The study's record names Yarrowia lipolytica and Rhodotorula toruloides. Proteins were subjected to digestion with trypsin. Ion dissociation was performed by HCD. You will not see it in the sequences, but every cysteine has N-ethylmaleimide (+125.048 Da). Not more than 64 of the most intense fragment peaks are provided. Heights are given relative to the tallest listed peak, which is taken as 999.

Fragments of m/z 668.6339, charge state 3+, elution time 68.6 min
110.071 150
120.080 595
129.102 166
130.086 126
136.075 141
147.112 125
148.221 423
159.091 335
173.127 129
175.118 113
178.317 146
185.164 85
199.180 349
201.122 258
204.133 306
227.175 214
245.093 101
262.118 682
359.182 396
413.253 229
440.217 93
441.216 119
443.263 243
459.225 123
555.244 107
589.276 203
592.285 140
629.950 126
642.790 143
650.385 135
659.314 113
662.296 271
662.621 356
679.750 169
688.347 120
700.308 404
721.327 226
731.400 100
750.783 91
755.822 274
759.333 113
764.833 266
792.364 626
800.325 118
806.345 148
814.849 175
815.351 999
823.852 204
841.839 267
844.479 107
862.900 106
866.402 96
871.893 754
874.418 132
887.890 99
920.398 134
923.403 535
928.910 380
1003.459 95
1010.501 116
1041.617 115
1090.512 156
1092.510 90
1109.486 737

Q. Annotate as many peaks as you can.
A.
y1	175.118
y4	589.276
y5	688.347
y6	874.418
y7	1003.459
y8	1090.512
y10++	642.790
y11++	700.308
y12++	764.833
y13++	815.351
y14++	871.893
y15++	928.910
b2	262.118
y12-H2O++	755.822
y13-H2O++	806.345
y14-H2O++	862.900
y15-NH3++	920.398
b2-NH3	245.093
b4-NH3	459.225
b7-H2O	759.333
p-H2O+++	662.621
imm. H	110.071
imm. F	120.080
imm. W	159.091

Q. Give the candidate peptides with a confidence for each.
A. FNITEDGHSEWVSCVR (99%)

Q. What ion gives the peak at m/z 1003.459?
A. The signal at m/z 1003.459 is annotated y7: the last 7 residues (EWVSCVR), charge 1+.